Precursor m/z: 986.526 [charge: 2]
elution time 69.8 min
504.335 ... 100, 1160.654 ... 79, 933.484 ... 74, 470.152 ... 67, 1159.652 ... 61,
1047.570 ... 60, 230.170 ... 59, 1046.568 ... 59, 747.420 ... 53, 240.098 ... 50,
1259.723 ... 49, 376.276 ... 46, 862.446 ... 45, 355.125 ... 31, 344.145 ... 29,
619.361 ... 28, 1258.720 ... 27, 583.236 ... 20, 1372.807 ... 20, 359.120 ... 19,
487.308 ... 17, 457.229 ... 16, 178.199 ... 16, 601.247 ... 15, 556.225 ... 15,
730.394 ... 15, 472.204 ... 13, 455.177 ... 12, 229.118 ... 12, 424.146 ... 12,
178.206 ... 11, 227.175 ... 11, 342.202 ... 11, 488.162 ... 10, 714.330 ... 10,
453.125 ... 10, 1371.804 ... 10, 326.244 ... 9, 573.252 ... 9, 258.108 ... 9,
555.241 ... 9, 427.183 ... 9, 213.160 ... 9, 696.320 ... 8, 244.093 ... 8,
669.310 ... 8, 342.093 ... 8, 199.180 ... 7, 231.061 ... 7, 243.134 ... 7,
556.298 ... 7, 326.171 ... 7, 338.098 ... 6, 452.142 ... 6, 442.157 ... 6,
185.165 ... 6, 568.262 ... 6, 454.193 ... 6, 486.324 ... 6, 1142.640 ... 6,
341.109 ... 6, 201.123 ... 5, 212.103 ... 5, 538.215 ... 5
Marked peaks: {"y(2)": 504.335, "y(8) M+1": 1160.654, "y(6)": 933.484, "b(4)-H2O": 470.152, "y(8)": 1159.652, "y(7) M+1": 1047.570, "whole tag": 230.170, "y(7)": 1046.568, "y(4)": 747.420, "b(2)-H2O": 240.098, "y(1)": 376.276, "y(5)": 862.446, "b(3)-H2O": 355.125, "DDL internal": 344.145, "y(3)": 619.361, "y(9)": 1258.720, "b(5)-H2O": 583.236, "QDD internal": 359.120, "y(2)-NH3": 487.308, "DDLL internal": 457.229, "b(5)": 601.247, "y(4)-NH3": 730.394, "QDDL internal": 472.204, "DL internal": 229.118, "LL internal": 227.175, "DLL internal": 342.202, "b(4)": 488.162, "b(6)": 714.330, "y(10)": 1371.804, "LLV internal": 326.244, "a(5)": 573.252, "b(2)": 258.108, "LV internal": 213.160, "b(6)-H2O": 696.320, "QD internal": 244.093, "LL-CO internal": 199.180, "DD internal": 231.061, "LV-CO internal": 185.165, "y(2)-H2O": 486.324, "DL-CO internal": 201.123}
Leading candidate: EQDDLLVLLADQDQK(tmt) (prob. 99%)
Mods: a TMT 6/10/11-plex tag on K15
Calculated mass: 1971.0363 Da
Backbone bonds with an ion: 12 of 14
Protein: General vesicular transport factor p115 (Uso1, Q9Z1Z0)
Protein's organism: Mus musculus
Order not fixed by the main ion series: E1-Q2

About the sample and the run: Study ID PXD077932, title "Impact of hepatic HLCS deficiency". Material from Mus musculus was analysed. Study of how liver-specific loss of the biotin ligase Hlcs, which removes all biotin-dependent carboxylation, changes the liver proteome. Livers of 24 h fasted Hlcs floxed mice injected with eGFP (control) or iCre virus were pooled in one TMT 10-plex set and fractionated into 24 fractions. Sample conditions: run type: fraction series; material: liver; genotype: Hlcs floxed; time: 24 h fasted; tmt mix: eGFP-injected control and iCre-injected Hlcs liver knockout; fraction: 24. Enzyme: trypsin. These are HCD spectra acquired on Orbitrap Fusion Lumos.